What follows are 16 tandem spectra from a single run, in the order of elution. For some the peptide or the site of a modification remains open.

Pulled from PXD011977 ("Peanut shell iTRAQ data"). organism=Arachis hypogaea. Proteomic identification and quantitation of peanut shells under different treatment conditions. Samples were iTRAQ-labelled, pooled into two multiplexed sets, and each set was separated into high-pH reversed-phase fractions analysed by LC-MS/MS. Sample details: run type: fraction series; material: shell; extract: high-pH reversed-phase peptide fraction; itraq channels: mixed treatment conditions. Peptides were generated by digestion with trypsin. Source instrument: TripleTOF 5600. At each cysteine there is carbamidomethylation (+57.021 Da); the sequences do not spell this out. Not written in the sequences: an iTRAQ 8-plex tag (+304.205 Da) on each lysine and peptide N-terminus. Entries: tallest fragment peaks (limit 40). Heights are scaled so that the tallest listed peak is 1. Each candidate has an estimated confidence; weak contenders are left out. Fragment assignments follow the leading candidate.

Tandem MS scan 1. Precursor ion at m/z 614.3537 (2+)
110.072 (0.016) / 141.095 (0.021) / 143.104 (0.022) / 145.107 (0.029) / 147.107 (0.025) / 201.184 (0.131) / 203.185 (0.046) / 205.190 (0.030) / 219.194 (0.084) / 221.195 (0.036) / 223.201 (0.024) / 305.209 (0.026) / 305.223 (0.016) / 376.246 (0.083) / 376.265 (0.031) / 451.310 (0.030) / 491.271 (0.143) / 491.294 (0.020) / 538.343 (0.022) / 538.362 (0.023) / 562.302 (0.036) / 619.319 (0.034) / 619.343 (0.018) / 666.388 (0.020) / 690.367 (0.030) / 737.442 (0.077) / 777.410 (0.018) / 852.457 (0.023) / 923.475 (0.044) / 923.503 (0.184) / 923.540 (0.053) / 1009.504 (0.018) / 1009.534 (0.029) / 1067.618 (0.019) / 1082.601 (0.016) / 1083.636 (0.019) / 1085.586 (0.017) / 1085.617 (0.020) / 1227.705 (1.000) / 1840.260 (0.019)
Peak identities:
m/z 451.310: y1 +K
m/z 538.343: y2 +S
m/z 737.442: y5 +AGA
m/z 852.457: y6 +D
m/z 376.246: b1 +A
m/z 491.271: b2 +D
m/z 562.302: b3 +A
m/z 619.343: b4 +G
m/z 690.367: b5 +A
m/z 777.410: b6 +S
m/z 1227.705: precursor
m/z 305.209: cleaved tag
Top candidate: ADAGASK
How sure: 0.70
Runners-up: n/a
Precursor neutral mass: 1226.693 Da

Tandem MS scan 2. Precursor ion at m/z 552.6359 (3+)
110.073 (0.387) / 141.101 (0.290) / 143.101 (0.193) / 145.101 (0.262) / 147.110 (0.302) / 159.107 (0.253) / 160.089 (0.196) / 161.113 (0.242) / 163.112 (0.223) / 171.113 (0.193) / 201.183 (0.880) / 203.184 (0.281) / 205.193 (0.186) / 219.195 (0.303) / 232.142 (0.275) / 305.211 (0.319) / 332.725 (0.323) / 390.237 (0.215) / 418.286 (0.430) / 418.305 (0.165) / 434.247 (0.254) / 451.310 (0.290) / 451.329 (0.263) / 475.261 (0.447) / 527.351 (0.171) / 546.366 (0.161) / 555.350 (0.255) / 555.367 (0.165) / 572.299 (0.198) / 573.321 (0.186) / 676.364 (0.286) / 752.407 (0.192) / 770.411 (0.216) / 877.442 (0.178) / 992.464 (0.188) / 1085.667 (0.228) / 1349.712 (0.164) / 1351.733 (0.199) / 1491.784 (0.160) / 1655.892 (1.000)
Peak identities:
m/z 451.310: y1 +K
m/z 332.725: y3 2+ +GR
m/z 390.237: y4 2+ +D
m/z 418.305: b1 +I
m/z 546.366: b2 +Q
m/z 877.442: b5 +SED
m/z 992.464: b6 +D
m/z 305.211: cleaved tag
Top candidate: IQSEDDGRK
How sure: 0.35
Runners-up: n/a
Precursor neutral mass: 1654.886 Da

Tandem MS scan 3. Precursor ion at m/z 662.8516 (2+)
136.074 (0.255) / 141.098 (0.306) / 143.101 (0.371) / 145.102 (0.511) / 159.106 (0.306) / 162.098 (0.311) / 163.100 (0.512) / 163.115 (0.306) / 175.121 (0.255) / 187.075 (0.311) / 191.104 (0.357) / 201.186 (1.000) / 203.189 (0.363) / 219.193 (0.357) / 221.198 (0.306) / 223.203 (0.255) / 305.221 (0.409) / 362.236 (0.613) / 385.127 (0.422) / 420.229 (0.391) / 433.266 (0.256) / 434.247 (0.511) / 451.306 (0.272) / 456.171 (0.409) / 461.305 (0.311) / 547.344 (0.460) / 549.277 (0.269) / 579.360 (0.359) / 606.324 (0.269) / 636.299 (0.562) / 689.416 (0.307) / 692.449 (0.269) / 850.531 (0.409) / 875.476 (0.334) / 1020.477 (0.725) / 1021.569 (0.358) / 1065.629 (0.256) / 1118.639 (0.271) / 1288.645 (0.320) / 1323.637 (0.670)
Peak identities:
m/z 175.121: y1 +R
m/z 636.299: y6
m/z 362.236: b1 +G
m/z 461.305: b2 +V
m/z 689.416: b4 +ID
m/z 875.476: b6 +EG
Top candidate: GVIDEGTSSR
How sure: 0.80
Runners-up: n/a
Precursor neutral mass: 1323.689 Da

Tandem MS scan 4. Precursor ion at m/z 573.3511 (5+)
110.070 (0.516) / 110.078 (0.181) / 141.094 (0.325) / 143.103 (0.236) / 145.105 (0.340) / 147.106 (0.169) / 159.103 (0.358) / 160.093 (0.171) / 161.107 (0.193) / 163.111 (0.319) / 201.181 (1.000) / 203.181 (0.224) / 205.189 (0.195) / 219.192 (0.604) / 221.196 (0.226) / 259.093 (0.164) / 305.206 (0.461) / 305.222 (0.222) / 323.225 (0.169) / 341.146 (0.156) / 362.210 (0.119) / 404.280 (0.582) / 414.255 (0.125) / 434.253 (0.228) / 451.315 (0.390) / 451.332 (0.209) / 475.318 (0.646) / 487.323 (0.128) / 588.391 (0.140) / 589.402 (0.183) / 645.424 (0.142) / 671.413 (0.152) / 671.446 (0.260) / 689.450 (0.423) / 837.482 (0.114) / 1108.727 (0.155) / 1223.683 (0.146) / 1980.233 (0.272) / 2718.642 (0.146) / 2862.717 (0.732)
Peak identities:
m/z 451.315: y1 +K
m/z 1108.727: y4 +PQK
m/z 1980.233: y9
m/z 404.280: b1 +V
m/z 475.318: b2 +A
m/z 689.450: b4 +LT
m/z 671.446: b4-H2O
m/z 341.146: internal PEN
m/z 110.070: immonium H
Top candidate: VALTHGPENVKPQKK
How sure: 0.99
Runners-up: n/a
Chemical formula: C101[13C]28H220N34[15N]4O33
Monoisotopic mass: 2861.7526 Da
Precursor error: -11.7 ppm
Cleavages seen: 6 of 14
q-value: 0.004
Precursor neutral mass: 2861.719 Da

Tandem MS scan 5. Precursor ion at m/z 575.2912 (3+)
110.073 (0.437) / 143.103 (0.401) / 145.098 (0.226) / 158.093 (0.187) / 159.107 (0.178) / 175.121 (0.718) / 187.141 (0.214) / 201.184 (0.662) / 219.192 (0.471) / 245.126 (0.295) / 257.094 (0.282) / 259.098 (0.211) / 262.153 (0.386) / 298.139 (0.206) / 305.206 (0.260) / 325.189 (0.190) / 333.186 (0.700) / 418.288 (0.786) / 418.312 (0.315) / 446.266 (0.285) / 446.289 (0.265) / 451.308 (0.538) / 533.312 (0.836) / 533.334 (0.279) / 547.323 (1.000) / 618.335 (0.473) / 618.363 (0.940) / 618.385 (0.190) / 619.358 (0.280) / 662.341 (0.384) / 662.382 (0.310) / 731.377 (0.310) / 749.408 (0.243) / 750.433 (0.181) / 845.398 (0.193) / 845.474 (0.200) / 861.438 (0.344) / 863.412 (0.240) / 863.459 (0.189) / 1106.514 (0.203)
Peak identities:
m/z 175.121: y1 +R
m/z 262.153: y2 +S
m/z 333.186: y3 +A
m/z 446.266: y4 +I
m/z 547.323: y5 +T
m/z 618.363: y6 +A
m/z 861.438: y8 +NE
m/z 533.334: b2 +LD
m/z 662.382: b3 +E
m/z 749.408: b4 +S
m/z 863.459: b5 +N
m/z 1106.514: b7 +NE
m/z 158.093: y1-NH3
m/z 245.126: y2-NH3
m/z 731.377: b4-H2O
Top candidate: LDESNNEATIASR
How sure: 0.99
Runners-up: n/a
Chemical formula: C63[13C]7H118N21[15N]O28
Monoisotopic mass: 1722.8691 Da
Precursor error: -10.0 ppm
Cleavages seen: 10 of 12
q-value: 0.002
Precursor neutral mass: 1722.852 Da

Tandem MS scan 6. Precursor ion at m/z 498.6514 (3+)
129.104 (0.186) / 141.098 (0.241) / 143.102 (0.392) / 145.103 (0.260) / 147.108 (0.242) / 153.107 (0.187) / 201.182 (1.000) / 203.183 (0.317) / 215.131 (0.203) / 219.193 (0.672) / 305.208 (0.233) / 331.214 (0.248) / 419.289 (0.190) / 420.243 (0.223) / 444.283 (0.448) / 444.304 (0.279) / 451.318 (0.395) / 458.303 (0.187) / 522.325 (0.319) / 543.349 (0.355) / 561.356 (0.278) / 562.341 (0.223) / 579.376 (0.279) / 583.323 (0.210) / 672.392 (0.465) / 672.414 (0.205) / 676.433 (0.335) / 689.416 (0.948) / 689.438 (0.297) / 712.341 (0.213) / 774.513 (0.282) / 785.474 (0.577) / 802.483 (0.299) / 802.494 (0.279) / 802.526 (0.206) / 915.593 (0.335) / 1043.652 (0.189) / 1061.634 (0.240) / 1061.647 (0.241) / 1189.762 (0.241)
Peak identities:
m/z 451.318: y1 +K
m/z 579.376: y2 +Q
m/z 689.416: b3 +RVE
m/z 802.494: b4 +L
m/z 915.593: b5 +L
m/z 458.303: b5 2+
m/z 1043.652: b6 +Q
m/z 522.325: b6 2+
m/z 562.341: y2-NH3
m/z 543.349: b2-NH3
m/z 672.392: b3-NH3
m/z 785.474: b4-NH3
m/z 774.513: a4
Top candidate: RVELLQK
How sure: 0.55
Runners-up: n/a
Precursor neutral mass: 1492.932 Da

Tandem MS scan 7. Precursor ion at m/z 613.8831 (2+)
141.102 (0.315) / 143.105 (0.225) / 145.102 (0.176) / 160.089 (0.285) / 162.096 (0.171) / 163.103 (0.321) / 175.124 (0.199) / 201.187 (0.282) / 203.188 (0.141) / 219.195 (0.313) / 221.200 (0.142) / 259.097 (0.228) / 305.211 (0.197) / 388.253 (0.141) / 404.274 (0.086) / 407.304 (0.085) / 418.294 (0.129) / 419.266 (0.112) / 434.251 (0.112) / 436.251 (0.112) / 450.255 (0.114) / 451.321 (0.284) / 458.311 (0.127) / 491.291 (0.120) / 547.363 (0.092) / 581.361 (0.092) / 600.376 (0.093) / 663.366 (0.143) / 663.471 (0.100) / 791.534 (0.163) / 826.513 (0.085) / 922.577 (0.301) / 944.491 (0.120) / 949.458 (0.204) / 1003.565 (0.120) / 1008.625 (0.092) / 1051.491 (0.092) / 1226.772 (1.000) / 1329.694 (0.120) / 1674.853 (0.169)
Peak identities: -
Top candidate: none found
Precursor neutral mass: 1225.752 Da

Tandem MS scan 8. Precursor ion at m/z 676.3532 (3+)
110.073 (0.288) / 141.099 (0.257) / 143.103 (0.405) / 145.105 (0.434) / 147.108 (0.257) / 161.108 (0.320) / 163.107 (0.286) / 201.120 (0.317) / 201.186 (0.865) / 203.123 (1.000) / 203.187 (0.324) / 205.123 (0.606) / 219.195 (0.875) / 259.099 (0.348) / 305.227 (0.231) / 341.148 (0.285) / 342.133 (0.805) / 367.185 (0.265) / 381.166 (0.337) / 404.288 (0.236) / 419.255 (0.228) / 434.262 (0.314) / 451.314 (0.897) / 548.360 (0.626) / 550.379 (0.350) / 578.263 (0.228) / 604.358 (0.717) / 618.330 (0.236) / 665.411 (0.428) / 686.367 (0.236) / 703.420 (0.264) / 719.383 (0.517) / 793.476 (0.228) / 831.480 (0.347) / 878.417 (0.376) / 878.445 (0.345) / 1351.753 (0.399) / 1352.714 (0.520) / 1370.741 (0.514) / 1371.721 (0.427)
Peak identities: -
Top candidate: no peptide assigned
Precursor neutral mass: 2026.038 Da

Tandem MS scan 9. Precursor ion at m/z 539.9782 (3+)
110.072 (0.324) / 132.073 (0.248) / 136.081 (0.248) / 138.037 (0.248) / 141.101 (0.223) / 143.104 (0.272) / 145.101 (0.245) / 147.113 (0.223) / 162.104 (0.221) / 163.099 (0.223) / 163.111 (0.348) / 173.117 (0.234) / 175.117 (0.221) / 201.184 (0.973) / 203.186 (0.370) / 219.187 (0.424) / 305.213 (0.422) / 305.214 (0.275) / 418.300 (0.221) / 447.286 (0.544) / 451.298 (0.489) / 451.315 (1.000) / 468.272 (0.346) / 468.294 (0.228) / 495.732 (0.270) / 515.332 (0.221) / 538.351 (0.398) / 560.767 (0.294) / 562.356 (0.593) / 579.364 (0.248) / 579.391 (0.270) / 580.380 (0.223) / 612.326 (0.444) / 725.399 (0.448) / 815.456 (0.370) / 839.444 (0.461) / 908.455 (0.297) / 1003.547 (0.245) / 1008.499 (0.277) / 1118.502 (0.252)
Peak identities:
m/z 451.315: y1 +K
m/z 579.364: y2 +Q
m/z 468.272: b1 +Y
m/z 612.326: b3 +GS
m/z 725.399: b4 +L
m/z 839.444: b5 +N
m/z 562.356: y2-NH3
m/z 908.455: b6-H2O
m/z 305.213: cleaved tag
Top candidate: YGSLNSLQK
How sure: 0.80
Runners-up: n/a
Precursor neutral mass: 1616.913 Da

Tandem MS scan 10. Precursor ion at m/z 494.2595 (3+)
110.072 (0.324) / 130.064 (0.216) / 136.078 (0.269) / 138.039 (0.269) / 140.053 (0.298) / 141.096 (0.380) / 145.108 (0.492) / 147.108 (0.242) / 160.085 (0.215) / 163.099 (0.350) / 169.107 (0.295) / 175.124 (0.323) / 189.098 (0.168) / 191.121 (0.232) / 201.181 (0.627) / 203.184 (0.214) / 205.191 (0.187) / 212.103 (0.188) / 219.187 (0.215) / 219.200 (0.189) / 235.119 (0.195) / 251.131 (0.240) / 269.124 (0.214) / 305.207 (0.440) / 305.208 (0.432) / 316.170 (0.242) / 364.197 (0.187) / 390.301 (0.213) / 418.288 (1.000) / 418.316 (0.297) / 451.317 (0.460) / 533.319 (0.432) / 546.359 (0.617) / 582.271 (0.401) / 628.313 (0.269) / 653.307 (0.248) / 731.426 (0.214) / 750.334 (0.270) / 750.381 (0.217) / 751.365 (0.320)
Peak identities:
m/z 582.271: y4
m/z 653.307: y5 +A
m/z 546.359: b2 +LQ
m/z 731.426: b4 +AN
m/z 390.301: a1
Top candidate: LQANPAFMER
How sure: 0.50
Runners-up: n/a
Precursor neutral mass: 1479.757 Da

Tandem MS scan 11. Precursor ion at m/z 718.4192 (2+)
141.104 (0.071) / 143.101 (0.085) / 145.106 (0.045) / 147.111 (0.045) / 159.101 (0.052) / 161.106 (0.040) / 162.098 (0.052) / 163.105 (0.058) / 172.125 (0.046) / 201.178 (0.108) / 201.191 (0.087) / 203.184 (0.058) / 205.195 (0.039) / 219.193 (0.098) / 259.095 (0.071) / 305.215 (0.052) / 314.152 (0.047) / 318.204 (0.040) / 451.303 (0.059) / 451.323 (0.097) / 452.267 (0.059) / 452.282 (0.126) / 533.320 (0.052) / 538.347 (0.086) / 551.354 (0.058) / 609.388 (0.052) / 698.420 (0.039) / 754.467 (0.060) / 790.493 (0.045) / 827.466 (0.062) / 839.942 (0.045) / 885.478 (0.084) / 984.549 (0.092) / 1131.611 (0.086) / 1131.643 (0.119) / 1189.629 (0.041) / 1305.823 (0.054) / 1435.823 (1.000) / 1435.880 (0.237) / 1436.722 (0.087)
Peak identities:
m/z 451.323: y1 +K
m/z 538.347: y2 +S
m/z 609.388: y3 +A
m/z 984.549: y6 +VFE
m/z 452.282: b1 +F
m/z 551.354: b2 +V
m/z 698.420: b3 +F
m/z 827.466: b4 +E
m/z 305.215: cleaved tag
Top candidate: FVFEASK
How sure: 0.80
Runners-up: n/a
Precursor neutral mass: 1434.824 Da

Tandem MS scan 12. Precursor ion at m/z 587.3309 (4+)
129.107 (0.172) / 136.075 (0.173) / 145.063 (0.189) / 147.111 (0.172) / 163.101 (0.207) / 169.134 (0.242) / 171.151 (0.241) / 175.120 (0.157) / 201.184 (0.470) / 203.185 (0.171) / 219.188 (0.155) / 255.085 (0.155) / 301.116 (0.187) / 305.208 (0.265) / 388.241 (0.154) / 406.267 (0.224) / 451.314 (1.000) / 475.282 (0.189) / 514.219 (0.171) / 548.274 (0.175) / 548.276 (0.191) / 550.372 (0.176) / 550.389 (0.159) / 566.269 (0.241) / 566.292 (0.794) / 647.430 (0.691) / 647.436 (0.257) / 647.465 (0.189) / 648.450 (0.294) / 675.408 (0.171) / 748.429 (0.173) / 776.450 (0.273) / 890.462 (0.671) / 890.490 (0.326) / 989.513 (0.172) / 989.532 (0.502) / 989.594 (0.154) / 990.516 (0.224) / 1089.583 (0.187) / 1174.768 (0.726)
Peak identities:
m/z 451.314: y1 +K
m/z 550.389: y2 +V
m/z 647.436: y3 +P
m/z 406.267: b1 +T
m/z 566.292: b2 +C
m/z 890.462: b5 +PLN
m/z 989.532: b6 +V
m/z 548.276: b2-H2O
Top candidate: TCPLNVVVVGGNGQPVK
How sure: 0.90
Runners-up: n/a
Chemical formula: C89[13C]14H176N28[15N]2O29S
Monoisotopic mass: 2345.3351 Da
Precursor error: -17.3 ppm
Cleavages seen: 7 of 16
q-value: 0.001
Protein's organism: Arachis hypogaea
Precursor neutral mass: 2345.294 Da

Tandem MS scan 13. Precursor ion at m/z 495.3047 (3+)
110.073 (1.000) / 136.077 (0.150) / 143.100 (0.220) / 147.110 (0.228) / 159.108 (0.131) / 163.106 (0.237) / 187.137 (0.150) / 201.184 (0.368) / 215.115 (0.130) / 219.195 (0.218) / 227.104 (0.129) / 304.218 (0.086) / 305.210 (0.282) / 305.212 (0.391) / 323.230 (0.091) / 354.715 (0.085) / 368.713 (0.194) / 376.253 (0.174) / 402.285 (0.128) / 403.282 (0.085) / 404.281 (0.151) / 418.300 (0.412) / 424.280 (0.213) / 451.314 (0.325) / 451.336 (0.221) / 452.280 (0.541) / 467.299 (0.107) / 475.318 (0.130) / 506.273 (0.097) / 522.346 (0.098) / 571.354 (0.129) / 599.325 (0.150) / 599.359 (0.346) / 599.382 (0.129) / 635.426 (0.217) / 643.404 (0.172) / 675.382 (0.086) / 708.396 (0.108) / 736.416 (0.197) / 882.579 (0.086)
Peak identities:
m/z 451.314: y1 +K
m/z 522.346: y2 +A
m/z 452.280: b1 +F
m/z 599.359: b2 +F
m/z 736.416: b3 +H
m/z 368.713: b3 2+
m/z 424.280: a1
m/z 571.354: a2
m/z 110.073: immonium H
m/z 305.212: cleaved tag
Top candidate: FFHILAK
How sure: 0.25
Runners-up: n/a
Precursor neutral mass: 1482.892 Da

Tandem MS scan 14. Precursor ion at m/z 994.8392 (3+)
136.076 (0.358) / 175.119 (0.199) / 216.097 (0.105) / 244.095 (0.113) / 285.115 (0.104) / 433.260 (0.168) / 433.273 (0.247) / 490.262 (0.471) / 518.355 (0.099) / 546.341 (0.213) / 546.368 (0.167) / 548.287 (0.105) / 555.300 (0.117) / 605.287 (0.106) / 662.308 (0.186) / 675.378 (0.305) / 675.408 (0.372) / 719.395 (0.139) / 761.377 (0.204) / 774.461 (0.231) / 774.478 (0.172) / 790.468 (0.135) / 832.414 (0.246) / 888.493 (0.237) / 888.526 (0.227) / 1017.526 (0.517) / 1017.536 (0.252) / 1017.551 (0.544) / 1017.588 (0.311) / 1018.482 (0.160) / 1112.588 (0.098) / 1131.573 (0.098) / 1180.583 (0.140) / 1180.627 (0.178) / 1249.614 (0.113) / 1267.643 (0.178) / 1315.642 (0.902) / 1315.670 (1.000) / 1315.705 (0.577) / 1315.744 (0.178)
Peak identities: -
Top candidate: no reliable match
Precursor neutral mass: 2981.496 Da

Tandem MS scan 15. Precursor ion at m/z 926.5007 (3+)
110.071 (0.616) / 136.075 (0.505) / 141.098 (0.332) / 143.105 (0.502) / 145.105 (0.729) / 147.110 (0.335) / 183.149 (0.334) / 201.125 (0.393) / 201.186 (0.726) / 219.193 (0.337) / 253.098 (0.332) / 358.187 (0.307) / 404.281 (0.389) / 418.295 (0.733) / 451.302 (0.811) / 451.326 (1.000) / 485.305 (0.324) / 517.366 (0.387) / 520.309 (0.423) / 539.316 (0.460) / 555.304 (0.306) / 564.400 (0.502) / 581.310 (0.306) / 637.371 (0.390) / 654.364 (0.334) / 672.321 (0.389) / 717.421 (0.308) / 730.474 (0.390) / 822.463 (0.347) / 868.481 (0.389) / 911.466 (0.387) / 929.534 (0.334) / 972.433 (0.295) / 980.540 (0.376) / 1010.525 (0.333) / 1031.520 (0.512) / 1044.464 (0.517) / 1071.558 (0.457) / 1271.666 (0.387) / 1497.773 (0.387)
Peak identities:
m/z 1071.558: y9
m/z 1271.666: y11 +SL
m/z 404.281: b1 +V
m/z 517.366: b2 +I
m/z 730.474: b4 +VN
m/z 520.309: b7 2+ +THA
m/z 110.071: immonium H
m/z 136.075: immonium Y
Top candidate: VIVNTHAIEPQSLVEYFGTLSR
How sure: 0.70
Runners-up: n/a
Precursor neutral mass: 2776.480 Da

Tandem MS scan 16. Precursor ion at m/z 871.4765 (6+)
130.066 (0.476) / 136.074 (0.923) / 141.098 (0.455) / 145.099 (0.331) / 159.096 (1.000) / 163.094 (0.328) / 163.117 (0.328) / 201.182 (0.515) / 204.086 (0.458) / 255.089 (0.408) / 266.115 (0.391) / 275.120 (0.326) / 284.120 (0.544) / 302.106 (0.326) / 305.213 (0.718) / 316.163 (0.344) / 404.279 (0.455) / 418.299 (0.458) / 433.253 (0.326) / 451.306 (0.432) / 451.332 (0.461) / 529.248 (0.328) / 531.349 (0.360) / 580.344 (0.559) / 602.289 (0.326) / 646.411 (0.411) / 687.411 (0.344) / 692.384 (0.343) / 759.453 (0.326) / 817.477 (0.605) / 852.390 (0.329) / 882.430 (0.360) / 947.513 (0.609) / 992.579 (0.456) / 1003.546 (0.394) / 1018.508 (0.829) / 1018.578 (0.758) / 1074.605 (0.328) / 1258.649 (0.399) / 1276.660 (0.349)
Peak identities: -
Top candidate: no reliable match
Precursor neutral mass: 5222.815 Da